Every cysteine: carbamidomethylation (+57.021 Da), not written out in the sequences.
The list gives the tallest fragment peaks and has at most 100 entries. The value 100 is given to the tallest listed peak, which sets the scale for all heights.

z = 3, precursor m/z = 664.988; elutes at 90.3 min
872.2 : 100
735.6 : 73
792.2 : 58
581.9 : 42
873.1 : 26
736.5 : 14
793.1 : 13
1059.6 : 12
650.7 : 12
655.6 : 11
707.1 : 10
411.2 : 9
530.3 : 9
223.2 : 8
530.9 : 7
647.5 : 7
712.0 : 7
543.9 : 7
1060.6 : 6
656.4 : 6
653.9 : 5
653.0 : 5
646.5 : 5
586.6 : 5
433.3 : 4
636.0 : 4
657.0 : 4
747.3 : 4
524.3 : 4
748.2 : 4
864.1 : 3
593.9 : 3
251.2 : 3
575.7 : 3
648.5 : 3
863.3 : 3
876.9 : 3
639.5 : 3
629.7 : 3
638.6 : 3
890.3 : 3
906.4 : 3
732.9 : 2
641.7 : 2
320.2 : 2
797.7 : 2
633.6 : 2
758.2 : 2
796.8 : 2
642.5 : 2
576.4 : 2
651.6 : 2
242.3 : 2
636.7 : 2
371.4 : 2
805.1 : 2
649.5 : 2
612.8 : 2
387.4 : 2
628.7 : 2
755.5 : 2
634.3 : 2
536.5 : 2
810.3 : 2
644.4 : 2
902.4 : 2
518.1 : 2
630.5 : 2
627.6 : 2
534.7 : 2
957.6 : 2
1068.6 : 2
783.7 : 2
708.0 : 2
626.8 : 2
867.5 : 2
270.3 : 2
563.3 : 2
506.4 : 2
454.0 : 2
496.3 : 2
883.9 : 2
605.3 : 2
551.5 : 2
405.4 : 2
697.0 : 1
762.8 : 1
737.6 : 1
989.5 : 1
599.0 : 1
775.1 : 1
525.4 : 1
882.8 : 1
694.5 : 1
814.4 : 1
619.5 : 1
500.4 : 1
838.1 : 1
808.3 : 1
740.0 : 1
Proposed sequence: SYCLGLQNADHEIMLTK - 0.99
Mods: only the fixed ones
Molecular formula: C85H137N23O28S2
Monoisotopic mass: 1991.9445 Da
Intensity explained: 53%
Backbone bonds with an ion: 6 of 16
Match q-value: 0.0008
Matched peaks:
y(15)++	872.2
y(13)++	735.6
y(14)++	792.2
y(15)+++	581.9
y(11)++	650.7
y(12)++	707.1
b(3)	411.2
a(2)	223.2
y(10)++	586.6
b(4)	524.3
b(2)	251.2
b(4) isotope	525.4

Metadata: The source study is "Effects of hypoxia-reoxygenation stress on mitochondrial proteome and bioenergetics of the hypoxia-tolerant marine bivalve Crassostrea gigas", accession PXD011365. The specimen is from Magallana gigas. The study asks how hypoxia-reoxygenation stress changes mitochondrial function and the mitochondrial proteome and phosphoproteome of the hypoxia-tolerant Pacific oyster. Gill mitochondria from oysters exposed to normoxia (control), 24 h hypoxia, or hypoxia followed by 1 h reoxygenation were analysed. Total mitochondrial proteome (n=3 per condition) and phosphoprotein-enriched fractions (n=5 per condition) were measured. The sample: material: gill mitochondria; extract: phosphoprotein-enriched mitochondrial proteins. Digestion of the proteins employed trypsin. Frag. method: CID. MS2 resolution: low (0.5 m/z tolerance).